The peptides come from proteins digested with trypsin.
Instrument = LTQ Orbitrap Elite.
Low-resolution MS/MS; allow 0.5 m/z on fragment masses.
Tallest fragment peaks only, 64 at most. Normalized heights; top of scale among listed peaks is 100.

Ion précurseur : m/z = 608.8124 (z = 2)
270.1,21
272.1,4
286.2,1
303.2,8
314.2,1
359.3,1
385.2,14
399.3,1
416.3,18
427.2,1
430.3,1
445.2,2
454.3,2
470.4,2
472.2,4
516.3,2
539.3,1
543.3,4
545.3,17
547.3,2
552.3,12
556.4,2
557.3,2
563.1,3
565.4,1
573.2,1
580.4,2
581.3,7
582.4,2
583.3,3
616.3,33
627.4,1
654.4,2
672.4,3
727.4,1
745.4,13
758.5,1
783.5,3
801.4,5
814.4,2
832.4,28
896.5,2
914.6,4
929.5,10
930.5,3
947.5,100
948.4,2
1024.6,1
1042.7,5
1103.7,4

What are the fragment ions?
270.1 (b2), 303.2 (y2), 385.2 (b3), 416.3 (y3), 454.3 (b4-H2O), 472.2 (b4), 543.3 (y9-H2O^2), 545.3 (y4), 552.3 (y9^2), 583.3 (b5-H2O), 616.3 (y5), 654.4 (b6-H2O), 672.4 (b6), 745.4 (y6), 783.5 (b7-H2O), 801.4 (b7), 814.4 (y7-H2O), 832.4 (y7), 896.5 (b8-H2O), 914.6 (b8), 929.5 (y8-H2O), 947.5 (y8), 948.4 (y8 M+1), 1042.7 (b9), 1103.7 (y9)

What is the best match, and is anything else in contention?
LK(+27.99)DSEAELQR (90%)

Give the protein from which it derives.
Septin-7 (Septin7, Q9WVC0), residues 371 to 380 (shared; other genes: 6).

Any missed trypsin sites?
Missed sites: 0.

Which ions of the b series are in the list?
b2, b3, b4, b6, b7, b8 and b9.